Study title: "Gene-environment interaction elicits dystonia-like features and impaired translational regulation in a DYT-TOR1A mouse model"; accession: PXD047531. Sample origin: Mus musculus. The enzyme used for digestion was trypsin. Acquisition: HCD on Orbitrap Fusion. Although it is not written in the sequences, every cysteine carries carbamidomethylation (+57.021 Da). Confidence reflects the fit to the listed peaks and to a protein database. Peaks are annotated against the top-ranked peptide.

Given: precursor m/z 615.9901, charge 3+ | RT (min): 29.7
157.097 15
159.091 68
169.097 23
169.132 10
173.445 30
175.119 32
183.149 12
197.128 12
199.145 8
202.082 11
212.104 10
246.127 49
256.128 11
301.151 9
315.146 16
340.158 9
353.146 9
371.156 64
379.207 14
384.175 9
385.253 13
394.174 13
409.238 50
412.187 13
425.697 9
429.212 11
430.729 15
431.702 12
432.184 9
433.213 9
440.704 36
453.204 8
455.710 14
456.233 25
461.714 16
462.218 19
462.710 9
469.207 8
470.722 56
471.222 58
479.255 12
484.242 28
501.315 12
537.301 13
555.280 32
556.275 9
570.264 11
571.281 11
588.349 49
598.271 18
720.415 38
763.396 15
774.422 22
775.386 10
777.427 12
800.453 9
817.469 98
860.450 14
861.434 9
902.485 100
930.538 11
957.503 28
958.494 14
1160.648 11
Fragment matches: y7 (817.47), b4 (371.16), y7^2 (409.24), y6 (720.42), b6 (555.28), y1 (175.12), b5 (484.24), b2 (169.10), y3 (385.25), y8 (930.54), y10 (1160.65), b3 (256.13), b4-H2O (353.15), y7-NH3 (800.45)
Matches:
1. (+26)-AASDIAMTELPPTHPIR (confidence 90%)
Modified residues: an acetaldehyde adduct on the N-terminus; Mass error: +1.6 ppm; Bond coverage: 11 of 16; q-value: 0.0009; Source protein: 14-3-3 protein epsilon (Ywhae, P62259); Position in protein: 154-170; Species: Mus musculus; Observed mass: 1844.948 Da